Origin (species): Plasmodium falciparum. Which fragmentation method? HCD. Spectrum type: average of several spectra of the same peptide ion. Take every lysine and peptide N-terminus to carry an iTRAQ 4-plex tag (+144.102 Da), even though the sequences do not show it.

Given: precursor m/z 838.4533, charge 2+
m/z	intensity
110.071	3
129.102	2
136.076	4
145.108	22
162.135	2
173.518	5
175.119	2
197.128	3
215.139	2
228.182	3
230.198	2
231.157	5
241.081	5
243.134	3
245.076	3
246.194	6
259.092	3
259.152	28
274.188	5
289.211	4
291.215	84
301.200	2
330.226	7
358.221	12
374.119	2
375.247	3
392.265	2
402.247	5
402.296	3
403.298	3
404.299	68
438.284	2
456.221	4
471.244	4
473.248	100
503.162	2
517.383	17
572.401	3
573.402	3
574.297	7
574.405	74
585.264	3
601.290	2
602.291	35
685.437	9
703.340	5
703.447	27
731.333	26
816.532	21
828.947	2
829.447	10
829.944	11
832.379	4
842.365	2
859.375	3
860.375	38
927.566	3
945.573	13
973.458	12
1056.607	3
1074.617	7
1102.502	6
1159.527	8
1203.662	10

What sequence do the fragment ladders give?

In neutral form, the 2+ precursor at m/z 838.4533 has a mass of 1674.892 Da.

From a start of water plus a proton (19.018), the y ions read from the C-terminal end:
y1 291.215: +272.197 = K(+144.10)
y2 404.299: +113.084 = L/I
y3 517.383: +113.084 = L/I
y4 574.405: +57.022 = G
y5 703.447: +129.042 = E
y6 816.532: +113.085 = L/I
y7 945.573: +129.041 = E
y8 1074.617: +129.044 = E
y9 1203.662: +129.045 = E
Taking the last y ion from MH+ leaves 472.24 = a gap that this step does not resolve

b ions, from the N-terminus, starting at a proton (1.007):
b1 259.152: +258.145 = N with the terminal +144.10
b2 358.221: +99.069 = V
b3 473.248: +115.027 = D
b4 602.291: +129.043 = E
b5 731.333: +129.042 = E
b6 860.375: +129.042 = E
b7 973.458: +113.083 = L/I
b8 1102.502: +129.044 = E
b9 1159.527: +57.025 = G
Whole peptide (MH+, less water) minus the last b ion: 498.36 = a gap that this step does not resolve

The spectrum matches NVDEEELEGLLK, whose calculated mass is 1674.892 Da. The masses do not tell L from I, so that choice is not read from the ladders.

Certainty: 99%
Fragment ions: [(473.248, "b3"), (291.215, "y1"), (574.405, "y4"), (404.299, "y2"), (860.375, "b6"), (602.291, "b4"), (259.152, "b1"), (703.447, "y5"), (731.333, "b5"), (145.108, "intact tag"), (816.532, "y6"), (517.383, "y3"), (945.573, "y7"), (973.458, "b7"), (358.221, "b2"), (829.944, "p-NH3(2+)"), (1203.662, "y9"), (829.447, "p-H2O(2+)"), (685.437, "y5-H2O"), (1159.527, "b9"), (330.226, "a2"), (1074.617, "y8"), (574.297, "a4"), (1102.502, "b8"), (274.188, "y1-NH3"), (241.081, "int(EE-H2O)"), (231.157, "a1"), (703.340, "a5"), (456.221, "b3-NH3"), (832.379, "a6"), (927.566, "y7-H2O"), (259.092, "int(EE)"), (245.076, "int(DE)"), (585.264, "b4-NH3"), (243.134, "int(EL)"), (1056.607, "y8-H2O"), (374.119, "int(DEE)"), (842.365, "b6-H2O"), (215.139, "int(EL-CO)"), (503.162, "int(DEEE)")]